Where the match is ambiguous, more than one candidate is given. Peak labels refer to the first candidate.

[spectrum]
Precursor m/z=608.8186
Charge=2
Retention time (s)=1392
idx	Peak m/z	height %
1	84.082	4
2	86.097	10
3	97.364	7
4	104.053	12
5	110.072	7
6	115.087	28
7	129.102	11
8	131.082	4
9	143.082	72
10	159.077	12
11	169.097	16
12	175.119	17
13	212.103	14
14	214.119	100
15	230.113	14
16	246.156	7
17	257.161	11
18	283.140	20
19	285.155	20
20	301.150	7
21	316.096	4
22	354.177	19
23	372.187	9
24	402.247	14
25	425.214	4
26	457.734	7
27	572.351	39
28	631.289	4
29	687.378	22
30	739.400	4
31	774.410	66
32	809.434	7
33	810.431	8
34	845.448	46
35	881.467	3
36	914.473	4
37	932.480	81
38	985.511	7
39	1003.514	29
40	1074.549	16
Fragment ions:
| m/z | ion |
|---|---|
| 86.097 | immonium L/I |
| 115.087 | a(2) |
| 131.082 | internal-AS-28 |
| 143.082 | b(2) |
| 159.077 | internal-AS |
| 175.119 | y(1) |
| 212.103 | internal-AAS-18 |
| 214.119 | b(3) |
| 230.113 | internal-AAS |
| 246.156 | y(2) |
| 257.161 | a(4) |
| 285.155 | b(4) |
| 301.150 | internal-AAAS |
| 354.177 | b(5)-18 |
| 372.187 | b(5) |
| 402.247 | y(4) |
| 425.214 | b(6)-18 |
| 457.734 | y(10)-18^2+ |
| 572.351 | y(6) |
| 687.378 | y(7) |
| 774.410 | y(8) |
| 845.448 | y(9) |
| 914.473 | y(10)-18 |
| 932.480 | y(10) |
| 985.511 | y(11)-18 |
| 1003.514 | y(11) |
| 1074.549 | y(12) |
Proposed sequence: AAAASASDGLGVAR
Assignment confidence: 0.99
Mods: none
Molecular formula: C49H85N17O19
Monoisotopic mass: 1215.6208 Da
Share of listed intensity explained: 86%
Backbone bonds with an ion: 10 of 13
Source protein: Transcriptional regulator, Fis family (Pden_3888, A1B8W0)
Observed mass: 1215.623 Da
Order not fixed by the main ion series: G9-L10, G11-V12

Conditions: Sample: Paracoccus denitrificans SD1. Conditions of this sample: material: cells. Proteolytic enzyme: trypsin. Spectra were acquired by HCD fragmentation; the instrument was Orbitrap Exploris 480.